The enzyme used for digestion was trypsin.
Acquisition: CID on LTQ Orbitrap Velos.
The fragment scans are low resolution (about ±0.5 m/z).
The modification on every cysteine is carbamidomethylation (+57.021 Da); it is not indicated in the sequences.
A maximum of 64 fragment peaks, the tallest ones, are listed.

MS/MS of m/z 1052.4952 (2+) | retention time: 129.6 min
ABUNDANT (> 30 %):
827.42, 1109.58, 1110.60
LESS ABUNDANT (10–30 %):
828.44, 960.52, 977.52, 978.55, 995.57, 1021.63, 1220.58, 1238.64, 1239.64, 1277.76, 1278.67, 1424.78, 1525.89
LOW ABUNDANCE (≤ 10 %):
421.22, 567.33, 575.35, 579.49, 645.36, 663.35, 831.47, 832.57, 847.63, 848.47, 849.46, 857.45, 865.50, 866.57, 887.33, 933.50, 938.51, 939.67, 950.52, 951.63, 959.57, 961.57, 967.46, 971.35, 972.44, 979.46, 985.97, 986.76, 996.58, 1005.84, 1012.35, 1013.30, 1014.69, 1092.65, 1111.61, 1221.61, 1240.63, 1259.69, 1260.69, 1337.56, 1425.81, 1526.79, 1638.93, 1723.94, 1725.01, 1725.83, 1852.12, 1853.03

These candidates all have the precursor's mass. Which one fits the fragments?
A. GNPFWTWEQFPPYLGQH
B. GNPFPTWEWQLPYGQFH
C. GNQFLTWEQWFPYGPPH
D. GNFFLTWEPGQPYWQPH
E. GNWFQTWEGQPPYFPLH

Which one? D, GNFFLTWEPGQPYWQPH. Matches among the b and y ions: 0 for A, 0 for B, 2 for C, 15 for D and 0 for E.

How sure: 99%
Identified fragments:
mz,ion
567.33,y4
579.49,b5
663.35,b6-NH3
827.42,y6
828.44,y6 iso1
848.47,b7-H2O
866.57,b7
938.51,y7-NH3
977.52,b8-H2O
978.55,b8-NH3
979.46,b8-NH3 iso1
995.57,b8
996.58,b8 iso1
1092.65,b9
1109.58,y9
1110.60,y9 iso1
1220.58,y10-H2O
1238.64,y10
1239.64,y10 iso1
1259.69,b11-H2O
1277.76,b11
1278.67,b11 iso1
1424.78,y11
1425.81,y11 iso1
1525.89,y12
1526.79,y12 iso1
1638.93,y13
1723.94,b14
1725.01,b14 iso1